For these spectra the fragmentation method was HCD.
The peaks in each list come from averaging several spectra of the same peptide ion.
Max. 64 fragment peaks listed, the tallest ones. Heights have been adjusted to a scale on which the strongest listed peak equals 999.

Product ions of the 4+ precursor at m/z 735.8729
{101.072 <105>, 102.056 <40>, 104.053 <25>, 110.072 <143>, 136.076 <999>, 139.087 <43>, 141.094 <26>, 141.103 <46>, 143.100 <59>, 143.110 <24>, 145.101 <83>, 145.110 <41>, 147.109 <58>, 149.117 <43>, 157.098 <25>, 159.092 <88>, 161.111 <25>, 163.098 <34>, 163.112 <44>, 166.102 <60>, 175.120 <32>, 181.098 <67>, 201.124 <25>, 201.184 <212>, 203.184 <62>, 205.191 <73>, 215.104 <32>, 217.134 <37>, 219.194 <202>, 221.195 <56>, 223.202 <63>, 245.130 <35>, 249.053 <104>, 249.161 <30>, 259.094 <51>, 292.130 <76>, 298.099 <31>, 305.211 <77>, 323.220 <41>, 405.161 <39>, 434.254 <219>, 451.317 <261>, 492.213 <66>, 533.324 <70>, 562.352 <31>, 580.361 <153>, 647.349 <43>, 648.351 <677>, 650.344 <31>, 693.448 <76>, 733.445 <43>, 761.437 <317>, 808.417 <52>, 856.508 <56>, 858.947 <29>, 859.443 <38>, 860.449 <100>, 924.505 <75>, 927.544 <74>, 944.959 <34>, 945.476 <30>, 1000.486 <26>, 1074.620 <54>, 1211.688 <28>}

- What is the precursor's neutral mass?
  2939.462 Da, found by subtracting 1.00728 from the m/z and multiplying the difference by 4.

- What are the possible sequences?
  [iTRAQ8plex]-EVDIYQGDTPFC[Carbamidomethyl]HFAYIEK[iTRAQ8plex] (99%)

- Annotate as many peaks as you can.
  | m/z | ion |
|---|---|
| 451.317 | y(1) |
| 580.361 | y(2) |
| 693.448 | y(3) |
| 856.508 | y(4) |
| 927.544 | y(5) |
| 1074.620 | y(6) |
| 1211.688 | y(7) |
| 808.417 | y(10)(2+) |
| 858.947 | y(11)(2+) |
| 944.959 | y(13)(2+) |
| 434.254 | b(1) |
| 533.324 | b(2) |
| 648.351 | b(3) |
| 761.437 | b(4) |
| 924.505 | b(5) |
| 562.352 | y(2)-18 |
| 1000.486 | y(14)-17(2+) |
| 733.445 | a(4) |
| 215.104 | int. VD |
| 217.134 | int. PF-28 |
| 245.130 | int. PF |
| 292.130 | int. YQ |
| 298.099 | int. C[Carbamidomethyl]H |
| 405.161 | int. PFC[Carbamidomethyl] |
| 101.072 | Q immonium |
| 102.056 | E immonium |
| 110.072 | H immonium |
| 136.076 | Y immonium |
| 305.211 | cleaved tag |
| 859.443 | y(11)(2+) iso1 |
| 945.476 | y(13)(2+) iso1 |

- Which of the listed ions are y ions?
  y1, y2, y3, y4, y5, y6, y7, y10, y11 and y13.

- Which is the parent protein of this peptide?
  Probable protein adenylyltransferase Fic (fic, P20605), residues 79 to 97.

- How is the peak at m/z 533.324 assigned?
  mz=533.324; ion=b(2); description=the first 2 residues (EV), charge 1+

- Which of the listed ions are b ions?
  b1, b2, b3, b4 and b5.